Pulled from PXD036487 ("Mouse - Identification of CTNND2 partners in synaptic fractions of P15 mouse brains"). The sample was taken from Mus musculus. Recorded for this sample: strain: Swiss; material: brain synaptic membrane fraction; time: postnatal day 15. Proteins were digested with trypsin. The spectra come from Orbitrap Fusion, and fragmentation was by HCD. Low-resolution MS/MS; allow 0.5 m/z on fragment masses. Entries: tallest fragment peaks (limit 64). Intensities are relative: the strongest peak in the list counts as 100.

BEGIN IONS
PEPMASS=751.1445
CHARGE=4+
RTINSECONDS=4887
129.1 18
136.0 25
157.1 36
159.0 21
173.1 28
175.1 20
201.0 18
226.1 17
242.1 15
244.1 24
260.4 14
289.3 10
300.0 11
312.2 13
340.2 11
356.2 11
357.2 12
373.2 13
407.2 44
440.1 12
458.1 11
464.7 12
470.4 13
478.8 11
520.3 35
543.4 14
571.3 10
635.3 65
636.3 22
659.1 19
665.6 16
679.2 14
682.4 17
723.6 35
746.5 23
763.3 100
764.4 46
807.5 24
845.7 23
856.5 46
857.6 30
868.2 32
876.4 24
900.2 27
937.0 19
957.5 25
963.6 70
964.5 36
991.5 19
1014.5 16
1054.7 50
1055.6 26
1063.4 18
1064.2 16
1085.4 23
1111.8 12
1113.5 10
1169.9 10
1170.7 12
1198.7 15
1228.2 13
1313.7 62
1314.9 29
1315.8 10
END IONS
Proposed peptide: VDRLSVSVTQLDPKEEELSLQDITMR
Chance of being right: 0.99
Not ruled out: none
PTMs: none
Formula: C127H217N35O46S
Calculated monoisotopic mass: 3000.5438 Da
Error: +1.7 ppm
Matched intensity: 50%
Bonds covered: 12 of 25
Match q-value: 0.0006
From protein: Actin-binding protein WASF1 (Wasf1, Q8R5H6)
Location: 73-98
Measured neutral mass: 3000.549 Da
Order taken from the database: V1-S5, V6-V8, P13-S19, T24-M25
Peak labels: {"763.3": "y6+", "963.6": "b17++ or y8+", "635.3": "y5+", "1313.7": "b12+", "1054.7": "b19-H2O++", "856.5": "b8+", "764.4": "y6+ isotope", "407.2": "y3+", "157.1": "y1-H2O+", "520.3": "y4+", "857.6": "b8+ isotope", "1314.9": "b12+ isotope", "957.5": "b9+", "876.4": "y7+", "636.3": "y5+ isotope", "175.1": "y1+", "682.4": "y17+++", "1198.7": "b11+", "543.4": "b10++", "1170.7": "a11+", "571.3": "b5+"}